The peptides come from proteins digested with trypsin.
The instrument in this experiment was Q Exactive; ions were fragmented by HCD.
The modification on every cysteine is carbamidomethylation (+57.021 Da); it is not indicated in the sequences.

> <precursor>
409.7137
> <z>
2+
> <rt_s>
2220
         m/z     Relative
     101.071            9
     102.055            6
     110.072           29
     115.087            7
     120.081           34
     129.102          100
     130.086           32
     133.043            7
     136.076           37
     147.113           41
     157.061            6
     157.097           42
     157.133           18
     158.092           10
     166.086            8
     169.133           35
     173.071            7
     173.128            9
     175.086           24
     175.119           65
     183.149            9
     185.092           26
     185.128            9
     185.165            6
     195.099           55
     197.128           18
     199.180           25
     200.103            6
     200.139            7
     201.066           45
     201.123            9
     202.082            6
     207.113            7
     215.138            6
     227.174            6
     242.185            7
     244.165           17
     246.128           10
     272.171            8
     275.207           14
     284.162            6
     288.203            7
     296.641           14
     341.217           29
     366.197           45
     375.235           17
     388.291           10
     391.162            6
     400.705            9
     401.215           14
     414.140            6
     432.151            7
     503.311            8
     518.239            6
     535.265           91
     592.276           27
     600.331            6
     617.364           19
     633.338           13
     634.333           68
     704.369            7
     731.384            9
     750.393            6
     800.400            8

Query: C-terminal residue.
Arginine (R)

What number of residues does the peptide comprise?
Peptide length = 7 residues.

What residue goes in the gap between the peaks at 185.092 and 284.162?
The separation is 99.070, consistent with valine (V) at residue mass 99.068.

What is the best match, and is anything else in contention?
SPVCSLR
Match probability: 99%

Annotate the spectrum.
133.04,Imm-C(cam)
157.10,a2
158.09,y1-NH3
175.12,y1
185.09,b2
284.16,b3
288.20,y2
366.20,y6++
375.24,y3
400.71,precursor-H2O++
518.24,y4-NH3
535.27,y4
634.33,y5
731.38,y6